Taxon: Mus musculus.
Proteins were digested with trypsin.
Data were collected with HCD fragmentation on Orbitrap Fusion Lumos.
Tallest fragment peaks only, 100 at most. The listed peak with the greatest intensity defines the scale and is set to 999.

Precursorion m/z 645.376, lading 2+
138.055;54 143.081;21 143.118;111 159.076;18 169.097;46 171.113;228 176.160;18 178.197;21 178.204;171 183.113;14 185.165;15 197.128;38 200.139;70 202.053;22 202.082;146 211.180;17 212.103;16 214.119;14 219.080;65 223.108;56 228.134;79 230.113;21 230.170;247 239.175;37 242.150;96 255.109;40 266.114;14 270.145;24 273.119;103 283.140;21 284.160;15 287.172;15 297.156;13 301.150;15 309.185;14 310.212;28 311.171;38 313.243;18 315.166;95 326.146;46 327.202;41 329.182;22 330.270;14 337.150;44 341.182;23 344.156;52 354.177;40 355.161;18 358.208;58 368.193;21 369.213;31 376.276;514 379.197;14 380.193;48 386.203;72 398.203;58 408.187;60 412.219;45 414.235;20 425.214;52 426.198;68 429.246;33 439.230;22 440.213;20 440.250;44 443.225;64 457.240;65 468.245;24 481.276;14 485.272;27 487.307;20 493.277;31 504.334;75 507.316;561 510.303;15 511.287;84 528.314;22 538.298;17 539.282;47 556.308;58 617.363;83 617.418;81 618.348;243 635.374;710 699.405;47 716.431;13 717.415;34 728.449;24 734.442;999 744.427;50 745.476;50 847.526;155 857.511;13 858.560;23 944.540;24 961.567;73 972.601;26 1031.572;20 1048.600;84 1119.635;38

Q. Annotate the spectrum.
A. 143.08 is internal-AA, 143.12 is a2, 159.08 is internal-AS, 171.11 is b2, 200.14 is internal-NI-CO, 202.08 is internal-SN, 212.10 is internal-AAS-H2O, 228.13 is internal-NI, 230.11 is internal-AAS, 230.17 is intact tag, 242.15 is b3, 255.11 is internal-ASN-H2O, 273.12 is internal-ASN, 297.16 is internal-SNI-H2O, 311.17 is b4-H2O, 315.17 is internal-SNI, 327.20 is internal-NIV, 329.18 is b4, 344.16 is internal-AASN, 376.28 is y1, 386.20 is internal-ASNI, 414.24 is internal-SNIV, 425.21 is b5-H2O, 426.20 is b5-NH3, 443.23 is b5, 507.32 is y2, 528.31 is a6, 538.30 is b6-H2O, 539.28 is b6-NH3, 556.31 is b6, 617.36 is y3-H2O, 618.35 is y3-NH3, 635.37 is y3, 716.43 is y4-H2O, 717.42 is y4-NH3, 734.44 is y4, 847.53 is y5, 944.54 is y6-NH3, 961.57 is y6, 1031.57 is y7-NH3, 1048.60 is y7, 1119.64 is y8

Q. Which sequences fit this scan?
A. VAASNIVQMK(tmt) 99%

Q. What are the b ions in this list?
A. b2, b3, b4, b5 and b6.